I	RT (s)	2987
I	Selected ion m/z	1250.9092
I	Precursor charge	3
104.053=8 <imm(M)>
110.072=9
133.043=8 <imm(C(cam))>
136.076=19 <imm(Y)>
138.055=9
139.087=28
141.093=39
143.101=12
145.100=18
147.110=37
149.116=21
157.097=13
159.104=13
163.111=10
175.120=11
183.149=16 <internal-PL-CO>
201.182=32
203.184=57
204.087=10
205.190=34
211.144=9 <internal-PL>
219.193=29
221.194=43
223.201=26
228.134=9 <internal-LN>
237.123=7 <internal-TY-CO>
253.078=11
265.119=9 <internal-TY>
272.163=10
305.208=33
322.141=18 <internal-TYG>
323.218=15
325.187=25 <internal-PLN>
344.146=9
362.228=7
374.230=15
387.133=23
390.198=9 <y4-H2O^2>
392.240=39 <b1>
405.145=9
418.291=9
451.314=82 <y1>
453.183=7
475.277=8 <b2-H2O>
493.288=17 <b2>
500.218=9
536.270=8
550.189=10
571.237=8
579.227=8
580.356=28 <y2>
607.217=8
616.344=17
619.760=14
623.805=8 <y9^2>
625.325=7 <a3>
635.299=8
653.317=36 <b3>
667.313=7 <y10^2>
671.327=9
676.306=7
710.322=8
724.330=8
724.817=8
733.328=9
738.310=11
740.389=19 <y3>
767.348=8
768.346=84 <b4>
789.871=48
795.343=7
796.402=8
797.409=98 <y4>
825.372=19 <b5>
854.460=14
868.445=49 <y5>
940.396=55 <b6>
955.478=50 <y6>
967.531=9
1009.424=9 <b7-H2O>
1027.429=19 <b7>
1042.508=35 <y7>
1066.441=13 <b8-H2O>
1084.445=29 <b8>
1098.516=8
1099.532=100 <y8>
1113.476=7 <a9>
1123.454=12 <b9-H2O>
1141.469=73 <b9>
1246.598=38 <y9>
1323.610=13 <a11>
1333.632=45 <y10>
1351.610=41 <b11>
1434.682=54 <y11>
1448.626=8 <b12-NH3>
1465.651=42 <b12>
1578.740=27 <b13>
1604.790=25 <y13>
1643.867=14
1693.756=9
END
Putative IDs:
* [iTRAQ8plex]-STC[Carbamidomethyl]N[Deamidated]GDSGGPLNLNGMTYGITSFGSSAGC[Carbamidomethyl]EK[iTRAQ8plex] picked at isotope +2 - highly likely
PTMs: an iTRAQ 8-plex tag on the N-terminus, carbamidomethylation on C3, deamidation on N4, carbamidomethylation on C29 and an iTRAQ 8-plex tag on K31 | Calculated monoisotopic mass: 3747.7276 Da | Order not shown by the fragments: P10-L11, N14-Y18, G19-I20

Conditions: Species: Penaeus vannamei. Conditions of this sample: material: hepatopancreas; treatment: white spot syndrome virus infection; time: 12 h post infection. Digest: trypsin. Source instrument: Q Exactive HF.